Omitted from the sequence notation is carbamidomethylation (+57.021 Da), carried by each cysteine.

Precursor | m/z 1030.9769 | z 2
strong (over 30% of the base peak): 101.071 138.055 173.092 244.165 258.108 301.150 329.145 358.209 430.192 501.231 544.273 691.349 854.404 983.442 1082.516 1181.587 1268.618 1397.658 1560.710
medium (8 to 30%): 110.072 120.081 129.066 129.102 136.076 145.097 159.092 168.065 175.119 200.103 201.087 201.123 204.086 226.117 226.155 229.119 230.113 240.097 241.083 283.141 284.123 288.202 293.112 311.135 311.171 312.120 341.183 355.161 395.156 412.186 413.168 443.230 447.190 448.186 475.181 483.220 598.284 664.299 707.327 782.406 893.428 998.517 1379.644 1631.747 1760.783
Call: TAQEAYESVVEYFGENPK
Match confidence: 0.99
Mods: none | Precursor error: +0.9 ppm | Share of listed intensity explained: 83% | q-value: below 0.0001
Assigned peaks:
m/z 244.165: y2
m/z 358.209: y3
m/z 544.273: y5
m/z 691.349: y6
m/z 854.404: y7
m/z 983.442: y8
m/z 1082.516: y9
m/z 1181.587: y10
m/z 1268.618: y11
m/z 1397.658: y12
m/z 1560.710: y13
m/z 1631.747: y14
m/z 1760.783: y15
m/z 173.092: b2
m/z 301.150: b3
m/z 430.192: b4
m/z 501.231: b5
m/z 664.299: b6
m/z 129.102: y1-H2O
m/z 226.155: y2-H2O
m/z 341.183: y3-NH3
m/z 1379.644: y12-H2O
m/z 283.141: b3-H2O
m/z 284.123: b3-NH3
m/z 412.186: b4-H2O
m/z 413.168: b4-NH3
m/z 483.220: b5-H2O
m/z 145.097: a2
m/z 200.103: int(AQ)
m/z 201.087: int(EA)
m/z 201.123: int(VE-CO)
m/z 229.119: int(VE)
m/z 230.113: int(QE-CO)
m/z 240.097: int(QE-H2O)
m/z 258.108: int(QE)
m/z 293.112: int(YE)
m/z 311.135: int(AQE-H2O)
m/z 329.145: int(AQE)
m/z 448.186: int(FGEN)
m/z 101.071: immonium Q
m/z 120.081: immonium F
m/z 136.076: immonium Y

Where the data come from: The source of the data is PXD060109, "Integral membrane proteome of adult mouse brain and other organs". This one is from Mus musculus. Experimental condition: genotype: wild type; material: spleen; extract: integral membrane fraction (carbonate-extracted); time: adult. The digest was prepared with trypsin.